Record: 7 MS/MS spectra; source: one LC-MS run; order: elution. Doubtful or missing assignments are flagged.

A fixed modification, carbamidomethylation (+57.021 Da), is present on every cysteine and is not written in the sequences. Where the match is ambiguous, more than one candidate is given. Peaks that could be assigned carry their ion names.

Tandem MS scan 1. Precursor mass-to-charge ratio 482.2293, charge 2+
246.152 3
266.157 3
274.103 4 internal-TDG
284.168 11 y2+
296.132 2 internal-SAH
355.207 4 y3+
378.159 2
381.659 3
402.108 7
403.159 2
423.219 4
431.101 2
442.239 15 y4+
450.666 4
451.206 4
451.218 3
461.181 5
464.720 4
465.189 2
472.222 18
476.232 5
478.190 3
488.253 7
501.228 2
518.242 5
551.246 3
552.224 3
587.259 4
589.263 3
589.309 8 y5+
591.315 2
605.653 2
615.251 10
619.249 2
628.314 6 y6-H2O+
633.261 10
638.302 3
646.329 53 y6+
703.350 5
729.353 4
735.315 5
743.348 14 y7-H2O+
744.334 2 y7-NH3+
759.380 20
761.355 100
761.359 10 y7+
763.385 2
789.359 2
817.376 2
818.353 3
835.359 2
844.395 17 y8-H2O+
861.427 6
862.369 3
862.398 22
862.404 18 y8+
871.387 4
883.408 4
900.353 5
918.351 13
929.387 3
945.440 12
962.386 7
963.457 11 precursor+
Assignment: TTDGFSAHK 0.99
Observed mass: 962.444 Da

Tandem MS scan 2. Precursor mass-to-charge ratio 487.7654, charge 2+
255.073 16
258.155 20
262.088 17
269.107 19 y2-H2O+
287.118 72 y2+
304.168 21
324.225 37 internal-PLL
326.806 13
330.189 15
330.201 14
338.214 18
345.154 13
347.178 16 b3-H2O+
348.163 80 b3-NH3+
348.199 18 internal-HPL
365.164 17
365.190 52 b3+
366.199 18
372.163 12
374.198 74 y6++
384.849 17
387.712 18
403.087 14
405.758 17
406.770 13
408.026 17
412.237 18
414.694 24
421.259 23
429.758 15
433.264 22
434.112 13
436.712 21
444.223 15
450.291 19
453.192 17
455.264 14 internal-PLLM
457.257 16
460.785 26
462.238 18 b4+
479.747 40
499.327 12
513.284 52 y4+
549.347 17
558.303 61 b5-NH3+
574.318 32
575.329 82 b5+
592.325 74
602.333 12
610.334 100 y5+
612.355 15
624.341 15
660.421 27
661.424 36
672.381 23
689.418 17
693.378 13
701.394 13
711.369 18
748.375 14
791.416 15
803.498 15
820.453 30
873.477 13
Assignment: LNHPLLMH 0.95
Observed mass: 973.516 Da

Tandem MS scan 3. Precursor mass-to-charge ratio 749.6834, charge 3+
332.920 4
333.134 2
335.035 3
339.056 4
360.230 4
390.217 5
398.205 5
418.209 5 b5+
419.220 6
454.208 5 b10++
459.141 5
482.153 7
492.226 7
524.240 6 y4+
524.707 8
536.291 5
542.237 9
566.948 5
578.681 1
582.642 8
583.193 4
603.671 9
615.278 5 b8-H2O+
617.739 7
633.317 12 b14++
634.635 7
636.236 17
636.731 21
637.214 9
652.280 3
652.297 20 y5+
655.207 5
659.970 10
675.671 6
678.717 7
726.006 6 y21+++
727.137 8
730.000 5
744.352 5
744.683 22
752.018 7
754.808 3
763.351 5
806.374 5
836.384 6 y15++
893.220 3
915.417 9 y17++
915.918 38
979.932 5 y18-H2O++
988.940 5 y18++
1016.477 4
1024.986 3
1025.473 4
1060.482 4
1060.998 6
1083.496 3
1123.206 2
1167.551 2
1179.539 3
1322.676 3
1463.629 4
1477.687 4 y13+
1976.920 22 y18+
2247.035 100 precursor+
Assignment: AGAAFGTGHHGTTVGCLQAYDR 0.85; else something unlisted 0.15
Observed mass: 2246.028 Da

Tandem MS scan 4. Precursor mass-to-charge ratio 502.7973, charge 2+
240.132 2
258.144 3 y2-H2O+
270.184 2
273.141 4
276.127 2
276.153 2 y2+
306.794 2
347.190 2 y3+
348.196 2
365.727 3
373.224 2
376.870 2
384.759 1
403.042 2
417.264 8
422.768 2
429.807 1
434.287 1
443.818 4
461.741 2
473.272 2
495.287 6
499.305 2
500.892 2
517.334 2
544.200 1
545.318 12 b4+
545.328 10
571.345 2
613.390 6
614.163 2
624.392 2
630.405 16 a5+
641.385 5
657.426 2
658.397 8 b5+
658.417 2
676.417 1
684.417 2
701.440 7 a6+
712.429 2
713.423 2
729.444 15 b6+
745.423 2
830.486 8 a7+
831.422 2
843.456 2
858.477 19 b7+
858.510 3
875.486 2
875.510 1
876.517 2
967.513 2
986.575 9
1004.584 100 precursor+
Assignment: RLFQIAEK 0.98
Observed mass: 1003.580 Da

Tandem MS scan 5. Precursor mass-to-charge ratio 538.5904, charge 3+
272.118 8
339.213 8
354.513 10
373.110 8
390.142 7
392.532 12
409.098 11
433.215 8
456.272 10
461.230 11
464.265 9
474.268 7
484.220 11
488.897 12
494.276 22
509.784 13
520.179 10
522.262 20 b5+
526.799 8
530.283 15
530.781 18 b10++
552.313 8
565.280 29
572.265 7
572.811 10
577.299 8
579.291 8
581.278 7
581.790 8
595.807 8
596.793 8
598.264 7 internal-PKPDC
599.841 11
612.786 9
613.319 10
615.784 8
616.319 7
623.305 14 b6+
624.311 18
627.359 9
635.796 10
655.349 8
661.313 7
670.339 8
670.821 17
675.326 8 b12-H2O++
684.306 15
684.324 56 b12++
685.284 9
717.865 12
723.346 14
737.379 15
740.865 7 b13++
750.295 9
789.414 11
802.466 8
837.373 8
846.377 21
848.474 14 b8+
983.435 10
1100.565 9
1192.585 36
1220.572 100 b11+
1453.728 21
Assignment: DGVLHTPKPDCFLD 0.98
Observed mass: 1612.749 Da

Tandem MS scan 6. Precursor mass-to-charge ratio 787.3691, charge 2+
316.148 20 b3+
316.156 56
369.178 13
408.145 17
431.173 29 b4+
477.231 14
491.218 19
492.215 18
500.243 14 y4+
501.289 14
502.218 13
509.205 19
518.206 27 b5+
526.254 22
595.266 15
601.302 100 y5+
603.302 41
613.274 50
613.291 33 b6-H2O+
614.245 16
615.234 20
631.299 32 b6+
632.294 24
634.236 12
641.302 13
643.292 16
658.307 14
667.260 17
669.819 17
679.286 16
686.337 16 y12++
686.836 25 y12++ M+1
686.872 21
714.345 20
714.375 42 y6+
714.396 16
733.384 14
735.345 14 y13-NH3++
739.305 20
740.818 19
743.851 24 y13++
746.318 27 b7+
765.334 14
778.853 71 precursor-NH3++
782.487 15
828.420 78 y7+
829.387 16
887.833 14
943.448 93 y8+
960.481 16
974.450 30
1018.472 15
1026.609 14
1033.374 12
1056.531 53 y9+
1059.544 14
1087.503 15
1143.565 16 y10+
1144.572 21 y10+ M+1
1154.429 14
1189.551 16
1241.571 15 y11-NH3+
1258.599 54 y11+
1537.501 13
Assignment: SDIDSLDNITN[Ammonia-loss]DLR 0.70; else something unlisted 0.30
Observed mass: 1572.724 Da

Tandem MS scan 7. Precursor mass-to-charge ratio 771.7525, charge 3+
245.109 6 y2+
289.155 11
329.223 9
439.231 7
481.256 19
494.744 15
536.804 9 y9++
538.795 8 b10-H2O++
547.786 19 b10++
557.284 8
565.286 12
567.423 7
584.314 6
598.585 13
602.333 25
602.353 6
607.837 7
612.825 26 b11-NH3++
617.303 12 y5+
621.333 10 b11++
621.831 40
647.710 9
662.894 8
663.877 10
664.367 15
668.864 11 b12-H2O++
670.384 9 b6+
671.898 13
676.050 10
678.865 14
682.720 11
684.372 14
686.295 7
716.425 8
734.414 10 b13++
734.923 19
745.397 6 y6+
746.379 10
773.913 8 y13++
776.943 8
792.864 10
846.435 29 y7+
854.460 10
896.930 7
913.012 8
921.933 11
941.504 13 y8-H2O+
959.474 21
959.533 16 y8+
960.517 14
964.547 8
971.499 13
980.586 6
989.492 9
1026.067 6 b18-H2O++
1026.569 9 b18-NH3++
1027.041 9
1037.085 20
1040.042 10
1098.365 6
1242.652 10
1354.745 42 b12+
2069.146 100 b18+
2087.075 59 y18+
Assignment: LLTGERPEPTFLITKPFQPE 0.99
Observed mass: 2312.236 Da

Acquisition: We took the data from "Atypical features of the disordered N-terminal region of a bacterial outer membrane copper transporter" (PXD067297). Sample species: Caulobacter vibrioides NA1000. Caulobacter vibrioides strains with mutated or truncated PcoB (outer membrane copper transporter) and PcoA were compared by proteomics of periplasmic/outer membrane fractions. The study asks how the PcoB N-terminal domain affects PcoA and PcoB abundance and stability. Digestion enzyme: trypsin. Source instrument: timsTOF Pro.